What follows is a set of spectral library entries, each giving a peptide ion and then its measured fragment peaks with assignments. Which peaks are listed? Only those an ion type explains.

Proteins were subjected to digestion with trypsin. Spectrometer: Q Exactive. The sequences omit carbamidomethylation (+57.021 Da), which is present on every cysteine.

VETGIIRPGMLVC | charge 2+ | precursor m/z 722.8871
179.048	100	y_1
201.123	55	a_2
229.118	51	b_2
278.117	26	y_2
286.123	11	internal-PGM
399.206	13	internal-PGML
676.316	19	y_6
769.457	30	b_7
832.416	33	y_7
945.500	69	y_8
1054.577	18	b_10
1058.585	12	y_9
1115.608	36	y_10
1139.662	33	a_11
1167.656	36	b_11
1216.655	68	y_11
1238.730	34	a_12
1266.724	18	b_12
Estimated probability: 0.99